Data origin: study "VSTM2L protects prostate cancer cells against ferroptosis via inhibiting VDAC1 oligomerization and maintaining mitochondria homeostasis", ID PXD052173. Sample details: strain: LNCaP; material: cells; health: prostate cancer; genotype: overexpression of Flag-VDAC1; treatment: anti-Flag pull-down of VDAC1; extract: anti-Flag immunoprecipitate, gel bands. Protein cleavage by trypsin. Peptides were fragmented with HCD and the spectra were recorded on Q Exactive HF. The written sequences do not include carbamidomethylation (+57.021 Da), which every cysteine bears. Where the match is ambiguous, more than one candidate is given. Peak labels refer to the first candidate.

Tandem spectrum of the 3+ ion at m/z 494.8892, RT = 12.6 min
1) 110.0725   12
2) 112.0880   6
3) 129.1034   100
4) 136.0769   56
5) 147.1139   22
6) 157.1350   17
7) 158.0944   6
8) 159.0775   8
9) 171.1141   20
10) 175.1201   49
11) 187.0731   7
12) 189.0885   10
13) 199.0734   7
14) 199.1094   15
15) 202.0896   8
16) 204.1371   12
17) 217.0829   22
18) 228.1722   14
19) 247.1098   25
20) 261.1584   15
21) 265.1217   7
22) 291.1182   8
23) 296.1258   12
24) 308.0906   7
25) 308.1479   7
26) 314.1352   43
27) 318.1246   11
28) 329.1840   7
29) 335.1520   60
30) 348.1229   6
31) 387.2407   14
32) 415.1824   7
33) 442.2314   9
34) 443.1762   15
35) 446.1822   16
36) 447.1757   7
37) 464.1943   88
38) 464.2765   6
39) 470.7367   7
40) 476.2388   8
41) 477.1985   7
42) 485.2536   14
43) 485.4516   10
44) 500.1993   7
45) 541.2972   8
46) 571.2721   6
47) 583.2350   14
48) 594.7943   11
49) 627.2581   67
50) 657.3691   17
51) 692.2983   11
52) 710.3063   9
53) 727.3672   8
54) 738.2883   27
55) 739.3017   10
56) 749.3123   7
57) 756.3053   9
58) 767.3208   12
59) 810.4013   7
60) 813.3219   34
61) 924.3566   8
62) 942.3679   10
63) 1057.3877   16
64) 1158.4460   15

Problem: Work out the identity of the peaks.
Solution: 464.19 = y3, 627.26 = y4, 335.15 = y2, 136.08 = Y immonium, 175.12 = y1, 314.14 = y4++, 813.32 = y6, 738.29 = y5-H2O, 217.08 = TD internal, 171.11 = PT-CO internal, 1057.39 = y8, 446.18 = y3-H2O, 1158.45 = y9, 199.11 = PT internal, 228.17 = b2, 692.30 = y11++, 318.12 = y2-NH3, 942.37 = y7, 189.09 = TD-CO internal, 442.23 = KPTD internal, 756.31 = y5, 924.36 = y7-H2O, 541.30 = b5, 727.37 = b7, 159.08 = EG-CO internal, 187.07 = EG internal, 500.20 = PTDEG internal, 447.18 = y3-NH3, 199.07 = TD-H2O internal, 158.09 = y1-NH3, 112.09 = R-NH3 immonium

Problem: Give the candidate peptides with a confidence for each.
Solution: VKPTDEGT[+27.9949]YECR (prob. 0.90)

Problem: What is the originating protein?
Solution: V-set and transmembrane domain-containing protein 2-like protein (VSTM2L, Q96N03), residues 132 to 143.

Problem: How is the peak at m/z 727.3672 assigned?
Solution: At m/z 727.3672: b7, corresponding to the first 7 residues (VKPTDEG), charge 1+.

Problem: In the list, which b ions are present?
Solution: b2, b5 and b7.